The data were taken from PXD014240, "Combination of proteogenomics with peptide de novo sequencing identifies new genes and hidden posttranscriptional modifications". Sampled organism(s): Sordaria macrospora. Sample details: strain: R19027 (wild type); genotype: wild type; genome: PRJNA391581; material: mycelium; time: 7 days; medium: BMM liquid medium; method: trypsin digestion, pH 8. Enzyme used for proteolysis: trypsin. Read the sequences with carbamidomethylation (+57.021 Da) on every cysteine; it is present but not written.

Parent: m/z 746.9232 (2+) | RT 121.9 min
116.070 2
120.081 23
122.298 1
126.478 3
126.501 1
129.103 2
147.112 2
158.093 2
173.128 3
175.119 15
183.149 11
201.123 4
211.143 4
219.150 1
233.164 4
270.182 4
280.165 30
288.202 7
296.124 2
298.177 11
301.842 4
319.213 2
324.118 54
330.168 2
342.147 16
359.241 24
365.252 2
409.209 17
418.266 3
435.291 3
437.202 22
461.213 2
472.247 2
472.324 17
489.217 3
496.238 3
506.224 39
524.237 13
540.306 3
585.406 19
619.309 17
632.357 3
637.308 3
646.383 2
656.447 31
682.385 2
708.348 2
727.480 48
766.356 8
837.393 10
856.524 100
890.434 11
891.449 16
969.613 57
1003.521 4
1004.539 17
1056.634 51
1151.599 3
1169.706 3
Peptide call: (-18.01)-EDPLSLEAALIAIR - fair, 75%
Identified fragments: 158.093 (y1-NH3), 173.128 (internal LS-CO), 175.119 (y1), 183.149 (internal PL-CO), 201.123 (internal LS), 211.143 (internal PL), 280.165 (internal PLS-H2O), 288.202 (y2), 296.124 (a3), 298.177 (internal PLS), 324.118 (b3), 359.241 (y3), 409.209 (a4), 437.202 (b4), 472.324 (y4), 496.238 (a5), 506.224 (b5-H2O), 524.237 (b5), 585.406 (y5), 619.309 (b6-H2O), 637.308 (b6), 656.447 (y6), 727.480 (y7), 766.356 (b7), 837.393 (b8), 856.524 (y8), 890.434 (b9-H2O), 969.613 (y9), 1003.521 (b10-H2O), 1056.634 (y10), 1169.706 (y11)